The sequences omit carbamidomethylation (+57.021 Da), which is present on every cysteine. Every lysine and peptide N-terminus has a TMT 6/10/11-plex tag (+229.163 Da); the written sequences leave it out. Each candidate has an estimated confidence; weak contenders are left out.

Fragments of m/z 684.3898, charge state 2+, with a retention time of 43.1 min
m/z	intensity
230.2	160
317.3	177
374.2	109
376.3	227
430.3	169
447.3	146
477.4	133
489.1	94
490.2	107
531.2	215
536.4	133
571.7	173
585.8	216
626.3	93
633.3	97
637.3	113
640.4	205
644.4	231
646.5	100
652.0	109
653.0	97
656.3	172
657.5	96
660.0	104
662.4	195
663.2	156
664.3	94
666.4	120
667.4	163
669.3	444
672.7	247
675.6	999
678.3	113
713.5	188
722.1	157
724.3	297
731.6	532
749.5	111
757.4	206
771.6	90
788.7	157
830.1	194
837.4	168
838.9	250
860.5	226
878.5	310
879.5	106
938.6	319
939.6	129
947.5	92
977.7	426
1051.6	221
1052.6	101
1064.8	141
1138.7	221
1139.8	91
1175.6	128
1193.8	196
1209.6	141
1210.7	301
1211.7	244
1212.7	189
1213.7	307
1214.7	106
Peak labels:
ion	m/z
y4	490.2
y5 +F	637.3
y6 +S	724.3
y7 +L	837.4
y8 +T	938.6
y9 +L	1051.6
b1 +S	317.3
b2 +L	430.3
b3 +T	531.2
b4 +L	644.4
b5 +S	731.6
b6 +F	878.5
b7 +V	977.7
b8 +S	1064.8
b9 +E	1193.8
y3-NH3	374.2
b4-H2O	626.3
b5-H2O	713.5
b6-H2O	860.5
b9-H2O	1175.6
precursor-H2O++	675.6
b6 iso1	879.5
y8 iso1	939.6
y9 iso1	1052.6
Likeliest peptide: SLTLSFVSER
Confidence: 99%
PTMs: only the fixed ones
Monoisotopic mass: 1366.7659 Da
Mass error: -0.6 ppm
Bonds covered: 9 of 9
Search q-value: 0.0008
From protein: Leucine zipper protein 1 (LUZP1, Q86V48)
Protein positions: 188-197
Order taken from the database: none

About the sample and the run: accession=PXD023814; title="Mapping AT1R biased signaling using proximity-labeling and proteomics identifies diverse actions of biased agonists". Sample organism: Homo sapiens. Sample conditions: material: cells (streptavidin-enriched proximity-labeled proteins); genotype: doxycycline-inducible AT1R-APEX overexpression; extract: biotin-streptavidin enrichment; method: TMT multiplexed labeling, Orbitrap. Digestion protease: trypsin. MS2 fragmentation method: CID. Fragment m/z values are accurate only to about 0.5.